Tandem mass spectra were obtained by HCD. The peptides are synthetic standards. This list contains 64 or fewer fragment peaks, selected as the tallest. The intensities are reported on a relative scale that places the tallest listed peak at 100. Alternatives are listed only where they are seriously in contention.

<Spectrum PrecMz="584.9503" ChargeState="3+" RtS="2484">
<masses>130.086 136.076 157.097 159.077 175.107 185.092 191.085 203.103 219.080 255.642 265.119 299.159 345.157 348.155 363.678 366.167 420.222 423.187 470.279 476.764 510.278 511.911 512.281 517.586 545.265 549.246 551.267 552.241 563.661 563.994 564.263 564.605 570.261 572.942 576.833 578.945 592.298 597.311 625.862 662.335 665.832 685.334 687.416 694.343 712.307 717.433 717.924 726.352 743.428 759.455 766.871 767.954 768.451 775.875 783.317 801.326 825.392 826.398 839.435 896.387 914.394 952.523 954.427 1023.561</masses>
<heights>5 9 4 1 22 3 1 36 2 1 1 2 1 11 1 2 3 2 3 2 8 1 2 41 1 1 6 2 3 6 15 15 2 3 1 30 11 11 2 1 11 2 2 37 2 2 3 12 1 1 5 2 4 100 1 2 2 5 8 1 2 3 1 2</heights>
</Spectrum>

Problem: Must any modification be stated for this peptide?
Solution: Yes, namely carbamidomethylation on C6.

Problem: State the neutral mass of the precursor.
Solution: By the relation M = (m/z − 1.00728) × 3, M is 1751.829 Da.

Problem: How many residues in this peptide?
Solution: A total of 15 residues.

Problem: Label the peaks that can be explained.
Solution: Y immonium 136.076 | a2 175.107 | b2-H2O 185.092 | b2 203.103 | y4(2+) 255.642 | int. TY 265.119 | y5(2+) 299.159 | int. C(cam)AL 345.157 | b3-H2O 348.155 | y6(2+) 363.678 | b3 366.167 | y7(2+) 420.222 | b4 423.187 | y8(2+) 476.764 | y4 510.278 | y9(2+) 512.281 | y13(3+) 517.586 | y14(3+) 551.267 | b5-H2O 552.241 | b5 570.261 | parent-H2O(3+) 578.945 | y10(2+) 592.298 | y5 597.311 | y11(2+) 665.832 | y12-H2O(2+) 685.334 | y12(2+) 694.343 | y6 726.352 | y13-H2O(2+) 766.871 | y13(2+) 775.875 | b7-H2O 783.317 | b7 801.326 | y14(2+) 826.398 | y7 839.435 | y8 952.523 | y9 1023.561

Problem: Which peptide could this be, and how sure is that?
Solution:
* TTYGFC(cam)ALLESPHTR: secure, 99%